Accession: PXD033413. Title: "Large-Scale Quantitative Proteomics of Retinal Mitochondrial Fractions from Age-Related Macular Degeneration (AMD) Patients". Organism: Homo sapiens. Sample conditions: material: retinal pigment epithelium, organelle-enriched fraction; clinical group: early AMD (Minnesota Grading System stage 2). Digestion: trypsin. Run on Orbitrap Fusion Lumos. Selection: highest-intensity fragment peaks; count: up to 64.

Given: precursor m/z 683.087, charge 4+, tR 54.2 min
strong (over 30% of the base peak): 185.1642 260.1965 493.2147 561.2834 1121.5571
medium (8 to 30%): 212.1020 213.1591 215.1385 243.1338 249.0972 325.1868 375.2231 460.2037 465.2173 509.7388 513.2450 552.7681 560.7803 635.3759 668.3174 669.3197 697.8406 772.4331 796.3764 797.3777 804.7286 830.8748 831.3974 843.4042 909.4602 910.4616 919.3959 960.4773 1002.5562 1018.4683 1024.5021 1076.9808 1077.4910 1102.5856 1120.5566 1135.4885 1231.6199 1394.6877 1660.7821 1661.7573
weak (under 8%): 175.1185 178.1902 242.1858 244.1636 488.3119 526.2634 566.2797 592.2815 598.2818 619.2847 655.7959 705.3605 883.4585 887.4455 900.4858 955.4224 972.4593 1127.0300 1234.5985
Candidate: LVSGMQH[Carbamidomethyl]PGSAGGVYETTQHFIDIK
Estimated confidence: favoured, 80%
Also possible: none found
Precursor neutral mass: 2728.319 Da
Peak annotations: a2 at 185.1642; b2 at 213.1591; y2-H2O at 242.1858; y2 at 260.1965; y3 at 375.2231; internal-ETTQ at 460.2037; y4 at 488.3119; internal-HFID at 513.2450; b10^2 at 526.2634; b11-H2O^2 at 552.7681; y5 at 635.3759; b14^2 at 668.3174; y11^2 at 697.8406; y19^3 at 705.3605; y6 at 772.4331; y15-NH3^2 at 831.3974; y16^2 at 883.4585; y7 at 900.4858; y18^2 at 960.4773; y9 at 1102.5856; y20^2 at 1121.5571; y10 at 1231.6199; y11 at 1394.6877